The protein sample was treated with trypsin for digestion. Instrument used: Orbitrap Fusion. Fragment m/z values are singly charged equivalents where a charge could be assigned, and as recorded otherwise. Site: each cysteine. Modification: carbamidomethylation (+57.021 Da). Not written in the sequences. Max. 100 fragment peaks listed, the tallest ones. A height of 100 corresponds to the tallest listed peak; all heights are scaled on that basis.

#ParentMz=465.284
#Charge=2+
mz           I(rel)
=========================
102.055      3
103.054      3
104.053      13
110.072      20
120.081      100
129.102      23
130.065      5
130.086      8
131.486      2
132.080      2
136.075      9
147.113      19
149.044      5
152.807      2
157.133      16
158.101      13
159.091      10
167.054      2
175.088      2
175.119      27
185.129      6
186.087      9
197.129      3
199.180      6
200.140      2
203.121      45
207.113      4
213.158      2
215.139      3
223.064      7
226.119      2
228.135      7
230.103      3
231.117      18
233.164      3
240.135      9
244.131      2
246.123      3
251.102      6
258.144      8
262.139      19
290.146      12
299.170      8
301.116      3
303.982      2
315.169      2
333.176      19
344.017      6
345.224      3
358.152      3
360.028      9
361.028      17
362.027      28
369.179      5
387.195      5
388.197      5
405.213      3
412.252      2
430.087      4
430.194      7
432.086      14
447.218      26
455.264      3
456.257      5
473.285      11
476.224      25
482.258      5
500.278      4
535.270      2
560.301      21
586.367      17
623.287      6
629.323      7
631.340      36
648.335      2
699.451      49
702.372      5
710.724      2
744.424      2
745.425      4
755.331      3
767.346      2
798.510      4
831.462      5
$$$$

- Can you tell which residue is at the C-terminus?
  Arginine (R)

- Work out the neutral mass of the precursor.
  Neutral mass: 928.553 Da; formula: (m/z − 1.00728) × 2.

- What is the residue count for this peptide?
  Number of residues: 8.

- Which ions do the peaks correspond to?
  104.053 = Imm-M; 175.119 = y1; 203.121 = a2; 231.117 = b2; 299.170 = int QAV; 345.224 = y3; 456.257 = y4-NH3; 473.285 = y4; 586.367 = y5; 699.451 = y6

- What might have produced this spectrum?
  MVLLQAVR
Match confidence: near certain, 99%
Also possible: none